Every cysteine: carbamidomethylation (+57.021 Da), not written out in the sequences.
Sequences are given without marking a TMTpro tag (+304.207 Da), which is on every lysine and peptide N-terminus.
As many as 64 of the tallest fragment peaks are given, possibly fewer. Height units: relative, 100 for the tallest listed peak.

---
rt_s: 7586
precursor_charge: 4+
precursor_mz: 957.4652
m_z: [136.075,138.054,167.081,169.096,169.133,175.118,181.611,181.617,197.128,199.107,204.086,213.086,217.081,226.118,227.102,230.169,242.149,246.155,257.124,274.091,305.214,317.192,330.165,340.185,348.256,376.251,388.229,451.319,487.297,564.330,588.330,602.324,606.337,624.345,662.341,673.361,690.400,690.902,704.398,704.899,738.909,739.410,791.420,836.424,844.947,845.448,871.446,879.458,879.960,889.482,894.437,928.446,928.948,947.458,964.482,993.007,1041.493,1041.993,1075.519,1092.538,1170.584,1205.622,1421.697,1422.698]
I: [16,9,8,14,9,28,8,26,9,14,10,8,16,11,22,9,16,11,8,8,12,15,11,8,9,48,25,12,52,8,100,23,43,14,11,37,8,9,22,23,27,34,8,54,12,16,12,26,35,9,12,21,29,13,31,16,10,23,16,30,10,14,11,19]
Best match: APDPEGLARPVS(+79.97)PDS(+79.97)PEIISELQQYADVAAAR
Confidence: 99%
Competing matches: n/a
Formula: C154[13C]7H259N41[15N]2O60P2; Mass error: +3.4 ppm; Matched intensity: 80%; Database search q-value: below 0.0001; Neutral mass: 3825.832 Da
Annotation:
588.330	b3
836.424	y8
487.297	y5
376.251	b1
606.337	b9++
673.361	y7
879.960	y16-H2O++
739.410	b12-H3PO4++ isotope
964.482	y9
1092.538	y10
928.948	b15-H3PO4++ isotope
175.118	y1
738.909	b12-H3PO4++
388.229	y4
704.899	b11++ isotope
1041.993	b17-H3PO4++ isotope
602.324	y6
704.398	b11++
227.102	PE internal
928.446	b15-H3PO4++
136.075	imm. Y
1075.519	y10-NH3
217.081	SE internal
845.448	b14-H3PO4++ isotope
242.149	LQ internal
317.192	y3
624.345	PEGLAR internal
199.107	PE-CO internal
1205.622	y11
947.458	y9-NH3
844.947	b14-H3PO4++
305.214	intact tag
871.446	b6
1421.697	y13
330.165	ISE internal
246.155	y2
1041.493	b17-H3PO4++
348.256	a1
197.128	PV internal
169.133	PV-CO internal
213.086	PD internal
257.124	QQ internal
340.185	PEI internal

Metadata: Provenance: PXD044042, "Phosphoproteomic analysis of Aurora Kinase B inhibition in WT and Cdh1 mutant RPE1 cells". Biological source: Homo sapiens. Cleaved with trypsin. Mass spectrometer Orbitrap Eclipse, fragmentation HCD.